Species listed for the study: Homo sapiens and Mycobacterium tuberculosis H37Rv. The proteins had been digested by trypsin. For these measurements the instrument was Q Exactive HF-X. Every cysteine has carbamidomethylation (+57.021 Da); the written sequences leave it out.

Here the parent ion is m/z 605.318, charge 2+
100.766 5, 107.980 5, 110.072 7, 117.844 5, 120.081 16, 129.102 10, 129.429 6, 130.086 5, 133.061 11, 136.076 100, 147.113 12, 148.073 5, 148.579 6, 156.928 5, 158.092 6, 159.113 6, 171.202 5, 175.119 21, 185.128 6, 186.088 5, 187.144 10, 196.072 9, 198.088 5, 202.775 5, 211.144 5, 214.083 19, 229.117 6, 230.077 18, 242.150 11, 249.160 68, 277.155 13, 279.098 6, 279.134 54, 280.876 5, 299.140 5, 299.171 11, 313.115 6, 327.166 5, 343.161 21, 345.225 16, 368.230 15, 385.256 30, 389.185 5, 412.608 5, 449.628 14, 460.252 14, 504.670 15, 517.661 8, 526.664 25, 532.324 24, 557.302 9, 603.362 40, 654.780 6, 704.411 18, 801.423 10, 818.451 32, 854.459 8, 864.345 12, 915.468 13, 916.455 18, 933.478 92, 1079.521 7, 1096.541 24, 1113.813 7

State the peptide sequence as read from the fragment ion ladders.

The 2+ precursor ion, m/z 605.318, has neutral mass 1208.621 Da.

The y series is read from the C-terminus and starts from water plus a proton (19.018):
y1 175.119: +156.101 = R
y3 385.256: +210.137 = perhaps L/I + P (order unknown)
y4 532.324: +147.068 = F
y5 603.362: +71.038 = A
y6 704.411: +101.049 = T
y7 818.451: +114.040 = N
y8 933.478: +115.027 = D
y9 1096.541: +163.063 = Y
From the last y ion to the whole peptide (MH+): 113.09 = L/I

That gives LYDNTAF{210.137}R; these steps do not settle the rest. L = Leu or Ile.

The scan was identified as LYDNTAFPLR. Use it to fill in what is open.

PL accounts for the 210.137 gap (calc. 210.137).
Calculated mass 1208.619 Da; observed 1208.621 Da.

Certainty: very high, 99%
Explained peaks:
136.076 → imm. Y
933.478 → y8
249.160 → a2
603.362 → y5
818.451 → y7
385.256 → y3
532.324 → y4
1096.541 → y9
175.119 → y1
704.411 → y6
230.077 → internal-DN
916.455 → y8-NH3
120.081 → imm. F
368.230 → y3-NH3
915.468 → y8-H2O
277.155 → b2
801.423 → y7-NH3
1079.521 → y9-NH3
279.098 → internal-YD
158.092 → y1-NH3
211.144 → internal-PL